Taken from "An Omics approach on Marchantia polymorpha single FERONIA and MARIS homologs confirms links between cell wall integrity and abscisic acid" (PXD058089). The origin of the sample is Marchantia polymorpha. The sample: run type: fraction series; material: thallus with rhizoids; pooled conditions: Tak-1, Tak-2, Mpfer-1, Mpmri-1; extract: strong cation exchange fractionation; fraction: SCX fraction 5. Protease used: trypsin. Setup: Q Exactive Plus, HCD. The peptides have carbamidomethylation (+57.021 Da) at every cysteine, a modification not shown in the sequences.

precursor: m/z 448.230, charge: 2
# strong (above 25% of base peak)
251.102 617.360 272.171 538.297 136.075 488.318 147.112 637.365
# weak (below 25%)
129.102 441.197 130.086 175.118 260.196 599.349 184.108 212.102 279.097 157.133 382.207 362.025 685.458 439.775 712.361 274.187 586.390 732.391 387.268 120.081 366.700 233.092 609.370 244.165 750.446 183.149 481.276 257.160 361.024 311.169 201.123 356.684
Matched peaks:
136.075	immonium Y
175.118	y_1
251.102	a_2
257.160	y_2-NH3
274.187	y_2
279.097	b_2
387.268	y_3
488.318	y_4
599.349	y_5-H2O
617.360	y_5
Rank 1: DYETIVR
Estimated probability: 0.99
Calculated mass: 894.4447 Da
Cleavages seen: 5 of 6
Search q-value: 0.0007
Neutral mass: 894.445 Da